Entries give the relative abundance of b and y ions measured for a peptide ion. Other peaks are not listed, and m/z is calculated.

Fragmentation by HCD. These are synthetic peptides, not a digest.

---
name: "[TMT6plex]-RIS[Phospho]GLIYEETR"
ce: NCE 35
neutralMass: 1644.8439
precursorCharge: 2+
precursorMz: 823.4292
msms:
  175.119: 42  # y1
  276.167: 100  # y2
  386.271: 48  # b1
  405.209: 24  # y3
  418.733: 4  # b5++
  499.355: 4  # b2
  534.252: 4  # y4
  697.315: 9  # y5
  810.399: 6  # y6
  923.483: 4  # y7
  980.505: 21  # y8

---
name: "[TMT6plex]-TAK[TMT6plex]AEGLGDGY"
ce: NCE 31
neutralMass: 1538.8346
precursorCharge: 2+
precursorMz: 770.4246
msms:
  182.081: 1  # y1
  239.103: 1  # y2
  331.218: 3  # b1
  402.255: 2  # b2
  480.300: 19  # b5++
  508.811: 12  # b6++
  565.353: 17  # b7++
  593.863: 9  # b8++
  651.377: 100  # b9++
  679.888: 14  # b10++
  759.513: 3  # b3
  830.550: 2  # b4
  959.593: 4  # b5
  1016.614: 2  # b6
  1129.698: 1  # b7
  1138.594: 2  # y9
  1209.631: 4  # y10

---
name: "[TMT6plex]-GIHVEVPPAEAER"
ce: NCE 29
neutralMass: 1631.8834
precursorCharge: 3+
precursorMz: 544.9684
msms:
  175.119: 6  # y1
  269.171: 28  # b3++
  318.705: 19  # b4++
  336.669: 9  # y6++
  375.199: 3  # y3
  383.226: 100  # b5++
  385.196: 92  # y7++
  400.276: 7  # b2
  432.761: 42  # b6++
  434.730: 2  # y8++
  481.287: 5  # b7++
  537.335: 25  # b3
  575.278: 3  # y5
  636.403: 5  # b4
  672.331: 29  # y6
  765.446: 20  # b5
  769.384: 74  # y7
  864.514: 25  # b6
  868.452: 9  # y8
  997.495: 10  # y9

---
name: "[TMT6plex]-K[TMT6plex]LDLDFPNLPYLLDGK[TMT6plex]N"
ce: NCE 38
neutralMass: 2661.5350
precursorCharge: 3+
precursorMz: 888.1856
msms:
  294.218: 2  # b1++
  408.273: 27  # b3++
  464.815: 4  # b4++
  490.319: 4  # y2
  522.329: 100  # b5++
  547.340: 37  # y3
  574.829: 2  # y8++
  587.428: 6  # b1
  595.863: 43  # b6++
  644.389: 20  # b7++
  662.367: 24  # y4
  700.512: 2  # b2
  701.411: 66  # b8++
  757.953: 13  # b9++
  775.451: 22  # y5
  806.479: 1  # b10++
  815.539: 12  # b3
  888.011: 2  # b11++
  888.535: 17  # y6
  928.623: 3  # b4
  1043.650: 27  # b5
  1051.599: 7  # y7
  1148.651: 28  # y8
  1190.719: 12  # b6
  1261.735: 1  # y9
  1401.814: 7  # b8
  1472.831: 1  # y11
  1514.898: 2  # b9

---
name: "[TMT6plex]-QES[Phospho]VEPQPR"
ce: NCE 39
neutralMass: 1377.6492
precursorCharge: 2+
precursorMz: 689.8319
msms:
  175.119: 11  # y1
  272.172: 24  # y2
  358.229: 26  # b1
  487.271: 19  # b2
  497.283: 100  # y4
  626.326: 9  # y5
  725.394: 11  # y6
  882.381: 8  # b5

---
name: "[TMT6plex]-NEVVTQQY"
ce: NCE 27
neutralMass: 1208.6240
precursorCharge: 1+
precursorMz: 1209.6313
msms:
  310.140: 2  # y2
  344.213: 7  # b1
  473.256: 27  # b2
  539.246: 1  # y4
  572.324: 63  # b3
  638.314: 1  # y5
  671.393: 100  # b4
  772.440: 46  # b5
  900.499: 56  # b6
  1028.557: 64  # b7